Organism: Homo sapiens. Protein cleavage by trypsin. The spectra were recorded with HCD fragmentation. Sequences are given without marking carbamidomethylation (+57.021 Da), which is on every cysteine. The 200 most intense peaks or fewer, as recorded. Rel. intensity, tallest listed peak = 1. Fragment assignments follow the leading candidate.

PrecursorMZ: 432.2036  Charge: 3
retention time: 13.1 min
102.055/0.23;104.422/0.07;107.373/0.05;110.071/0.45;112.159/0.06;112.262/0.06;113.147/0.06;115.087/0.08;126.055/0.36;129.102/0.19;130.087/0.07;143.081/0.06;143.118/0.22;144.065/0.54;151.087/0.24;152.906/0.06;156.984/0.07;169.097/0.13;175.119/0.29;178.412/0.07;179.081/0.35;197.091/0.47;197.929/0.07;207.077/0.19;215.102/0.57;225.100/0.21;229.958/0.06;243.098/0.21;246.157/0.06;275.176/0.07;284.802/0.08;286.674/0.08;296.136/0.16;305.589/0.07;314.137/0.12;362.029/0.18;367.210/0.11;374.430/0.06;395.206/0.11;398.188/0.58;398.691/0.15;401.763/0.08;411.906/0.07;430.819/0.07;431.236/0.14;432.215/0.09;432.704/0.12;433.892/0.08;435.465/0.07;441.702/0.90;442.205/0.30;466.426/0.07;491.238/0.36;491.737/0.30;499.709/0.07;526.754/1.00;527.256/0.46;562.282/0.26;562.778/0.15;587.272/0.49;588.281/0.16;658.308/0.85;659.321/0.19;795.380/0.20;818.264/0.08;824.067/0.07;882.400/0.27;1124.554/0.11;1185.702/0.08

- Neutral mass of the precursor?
  M = (m/z − 1.00728) × 3 = 1293.589 Da.

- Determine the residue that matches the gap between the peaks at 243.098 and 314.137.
  Between the peaks lies a gap of 71.039, matching alanine (A), for which the residue mass is 71.037.

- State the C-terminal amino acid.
  Arginine [R].

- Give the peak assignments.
  m/z 175.119: y1
m/z 587.272: y5
m/z 658.308: y6
m/z 795.380: y7
m/z 398.188: y7++
m/z 882.400: y8
m/z 441.702: y8++
m/z 491.238: y9++
m/z 526.754: y10++
m/z 562.282: y11++
m/z 243.098: b2
m/z 314.137: b3
m/z 144.065: a1
m/z 215.102: a2
m/z 115.087: int AA-CO
m/z 143.081: int AA
m/z 225.100: int SH
m/z 296.136: int SHA
m/z 395.206: int AVSH
m/z 102.055: imm(E)
m/z 110.071: imm(H)
m/z 398.691: y7++ M+1
m/z 442.205: y8++ M+1
m/z 491.737: y9++ M+1
m/z 527.256: y10++ M+1

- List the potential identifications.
  (+42.01)-EAAVSHAGSMHR [0.99]

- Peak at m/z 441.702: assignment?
  m/z 441.702 is y8++: the last 8 residues (SHAGSMHR), charge 2+.

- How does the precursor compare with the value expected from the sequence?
  Using the theoretical m/z of 432.2034, one obtains an error of +0.4 ppm.

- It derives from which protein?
  Nck-associated protein 1 (NCKAP1, Q9Y2A7), residues 329 to 340.